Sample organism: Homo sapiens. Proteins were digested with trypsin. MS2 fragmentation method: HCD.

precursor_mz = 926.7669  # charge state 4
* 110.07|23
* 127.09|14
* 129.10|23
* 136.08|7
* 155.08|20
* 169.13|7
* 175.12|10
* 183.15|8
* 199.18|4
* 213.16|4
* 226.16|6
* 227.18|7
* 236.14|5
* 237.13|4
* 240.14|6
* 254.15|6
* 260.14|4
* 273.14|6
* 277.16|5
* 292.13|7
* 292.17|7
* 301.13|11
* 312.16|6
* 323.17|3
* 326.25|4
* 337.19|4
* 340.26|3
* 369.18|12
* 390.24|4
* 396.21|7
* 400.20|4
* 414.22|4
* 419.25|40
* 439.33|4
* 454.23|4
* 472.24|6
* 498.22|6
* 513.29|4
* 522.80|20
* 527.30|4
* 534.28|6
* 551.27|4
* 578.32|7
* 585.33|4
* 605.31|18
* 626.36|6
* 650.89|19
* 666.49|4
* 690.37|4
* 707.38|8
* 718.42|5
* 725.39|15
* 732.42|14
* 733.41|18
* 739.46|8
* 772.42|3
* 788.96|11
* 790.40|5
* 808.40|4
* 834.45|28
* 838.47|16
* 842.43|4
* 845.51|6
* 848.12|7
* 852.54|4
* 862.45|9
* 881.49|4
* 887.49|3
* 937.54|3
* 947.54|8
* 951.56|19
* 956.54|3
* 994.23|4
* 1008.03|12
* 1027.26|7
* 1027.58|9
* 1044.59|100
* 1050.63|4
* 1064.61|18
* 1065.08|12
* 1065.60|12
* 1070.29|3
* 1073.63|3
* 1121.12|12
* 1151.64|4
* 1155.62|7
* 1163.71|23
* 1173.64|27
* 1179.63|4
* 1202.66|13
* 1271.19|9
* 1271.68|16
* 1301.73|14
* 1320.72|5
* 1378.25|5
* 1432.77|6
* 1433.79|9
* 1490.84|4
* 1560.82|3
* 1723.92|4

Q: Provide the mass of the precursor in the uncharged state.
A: Result 3703.038 Da; calc: (m/z − 1.00728) × 4.

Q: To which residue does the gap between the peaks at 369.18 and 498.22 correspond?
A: The peaks are 129.04 apart, matching glutamate (E) with residue mass 129.04.

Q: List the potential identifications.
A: GPVDEKVIILVHYLLYKYQMKEPITKADMLR [99%]

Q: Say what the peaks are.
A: {"110.07": "imm H", "127.09": "a2", "136.08": "imm Y", "155.08": "b2", "175.12": "y1", "199.18": "II-28 internal", "213.16": "VI internal", "226.16": "a3", "227.18": "II internal", "236.14": "b3-18", "237.13": "VH internal", "254.15": "b3", "260.14": "MK internal", "273.14": "HY-28 internal", "277.16": "YL internal", "292.13": "YQ internal", "292.17": "YK internal", "301.13": "HY internal", "312.16": "PVD internal", "326.25": "VII internal", "340.26": "IIL internal", "369.18": "b4", "390.24": "YLL internal", "400.20": "VHY internal", "414.22": "HYL internal", "419.25": "y3", "439.33": "VIIL internal", "472.24": "VDEK internal", "498.22": "b5", "513.29": "LVHY internal", "522.80": "y9^2+", "527.30": "HYLL internal", "534.28": "y4", "551.27": "KYQM internal", "578.32": "y10-18^2+", "605.31": "y5", "650.89": "b12^2+", "707.38": "b7-18", "725.39": "b7", "732.42": "b13^2+", "733.41": "y6", "788.96": "b14^2+", "834.45": "y7", "838.47": "b8", "845.51": "b15^2+", "862.45": "y14^2+", "887.49": "b22^3+", "947.54": "y8", "951.56": "b9", "1008.03": "y16^2+", "1044.59": "y9", "1121.12": "y18^2+", "1155.62": "y10-18", "1163.71": "b11", "1173.64": "y10", "1202.66": "y19^2+", "1271.19": "y20^2+", "1271.68": "y20^2+ isotope", "1301.73": "y11", "1320.72": "y21^2+", "1432.77": "y12", "1433.79": "y23^2+"}

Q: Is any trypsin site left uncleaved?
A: The number of missed sites is 4: after K6, K17, K21 and K26.